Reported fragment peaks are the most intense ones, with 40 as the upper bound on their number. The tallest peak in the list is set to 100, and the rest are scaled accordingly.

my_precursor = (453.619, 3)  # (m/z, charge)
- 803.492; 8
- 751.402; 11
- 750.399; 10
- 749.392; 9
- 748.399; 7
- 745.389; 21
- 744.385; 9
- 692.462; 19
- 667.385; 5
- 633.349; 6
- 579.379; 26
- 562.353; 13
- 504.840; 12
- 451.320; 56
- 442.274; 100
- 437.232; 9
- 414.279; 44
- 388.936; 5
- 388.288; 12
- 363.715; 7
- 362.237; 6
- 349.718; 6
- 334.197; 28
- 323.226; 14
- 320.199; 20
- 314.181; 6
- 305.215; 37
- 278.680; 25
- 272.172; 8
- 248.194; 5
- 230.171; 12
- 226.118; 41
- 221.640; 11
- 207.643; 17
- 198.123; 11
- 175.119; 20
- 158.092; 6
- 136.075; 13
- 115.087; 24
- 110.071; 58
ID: (tmtpro)-HGIPAQK(tmtpro) [80%]
Observed mass: 1357.835 Da
Identified fragments:
* 110.071 = imm. H
* 221.640 = b1++
* 305.215 = intact tag
* 414.279 = a1+
* 442.274 = b1+
* 451.320 = y1+
* 562.353 = y2-NH3+
* 579.379 = y2+

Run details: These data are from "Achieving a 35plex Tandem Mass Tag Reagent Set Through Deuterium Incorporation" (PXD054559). Origin (species): Homo sapiens. Experimental condition: material: cells. The proteins underwent trypsin digestion. How were the ions fragmented? By HCD.